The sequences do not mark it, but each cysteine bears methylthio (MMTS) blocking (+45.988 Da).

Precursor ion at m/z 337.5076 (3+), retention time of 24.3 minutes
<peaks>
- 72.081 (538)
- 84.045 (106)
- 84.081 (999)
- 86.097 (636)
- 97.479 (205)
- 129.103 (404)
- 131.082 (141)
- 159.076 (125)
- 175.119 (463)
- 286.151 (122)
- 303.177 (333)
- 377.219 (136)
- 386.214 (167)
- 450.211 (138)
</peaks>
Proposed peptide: KFTPSM(ox)QR (confidence 0.99)
Mods: oxidation on M6; Molecular formula: C43H71N13O13S; Monoisotopic mass: 1009.5015 Da; Precursor error: -0.5 ppm; Intensity explained: 55%; Cleavages seen: 4 of 7; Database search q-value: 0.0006; Measured neutral mass: 1009.501 Da; Order not fixed by the main ion series: K1-T3, P4-S5
Labelled peaks:
- 84.05: imm Q-17
- 84.08: imm K-17
- 175.12: y1
- 286.15: y2-17
- 303.18: y2
- 377.22: b3
- 386.21: y3-64
- 450.21: y3

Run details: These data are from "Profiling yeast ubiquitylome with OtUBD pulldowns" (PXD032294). The sample was sourced from Saccharomyces cerevisiae. Proteins were proteolysed with trypsin. Acquisition instrument: Q Exactive.